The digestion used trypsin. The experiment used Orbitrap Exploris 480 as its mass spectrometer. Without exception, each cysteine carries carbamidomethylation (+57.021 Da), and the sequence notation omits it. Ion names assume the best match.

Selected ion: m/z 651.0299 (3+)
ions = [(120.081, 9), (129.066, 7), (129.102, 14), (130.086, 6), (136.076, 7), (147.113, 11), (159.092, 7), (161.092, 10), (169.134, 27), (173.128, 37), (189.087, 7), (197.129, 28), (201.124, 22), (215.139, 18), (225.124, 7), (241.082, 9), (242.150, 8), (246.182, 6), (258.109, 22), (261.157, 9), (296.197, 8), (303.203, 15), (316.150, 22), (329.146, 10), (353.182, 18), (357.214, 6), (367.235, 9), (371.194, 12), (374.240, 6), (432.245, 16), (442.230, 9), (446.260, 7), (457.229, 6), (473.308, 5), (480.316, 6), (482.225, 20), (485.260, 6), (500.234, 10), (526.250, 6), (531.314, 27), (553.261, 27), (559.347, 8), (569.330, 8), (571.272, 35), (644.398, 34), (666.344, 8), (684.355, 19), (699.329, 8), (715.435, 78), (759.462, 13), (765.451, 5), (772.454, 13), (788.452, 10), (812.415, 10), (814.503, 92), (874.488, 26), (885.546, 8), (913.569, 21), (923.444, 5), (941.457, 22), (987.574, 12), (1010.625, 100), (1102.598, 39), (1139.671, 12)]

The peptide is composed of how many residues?
18 residues.

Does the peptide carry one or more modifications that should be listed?
None to report.

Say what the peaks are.
147.113  y1 +K
246.182  y2 +V
303.203  y3 +G
432.245  y4 +E
531.314  y5 +V
644.398  y6 +I
715.435  y7 +A
814.503  y8 +V
913.569  y9 +V
1010.625  y10 +P
1139.671  y11 +E
371.194  b3 +EIQ
500.234  b4 +E
571.272  b5 +A
684.355  b6 +L
812.415  b7 +Q
941.457  b8 +E
129.102  y1-H2O
130.086  y1-NH3
225.124  b2-H2O
353.182  b3-H2O
482.225  b4-H2O
553.261  b5-H2O
666.344  b6-H2O
923.444  b8-H2O
215.139  a2
169.134  int(PV-CO)
197.129  int(PV)
242.150  int(IQ)
258.109  int(QE)
296.197  int(PVV)
329.146  int(QEA)
367.235  int(PVVA)
442.230  int(IQEA)
480.316  int(PVVAI)

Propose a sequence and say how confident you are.
  EIQEALQEPVVAIVEGVK: 99%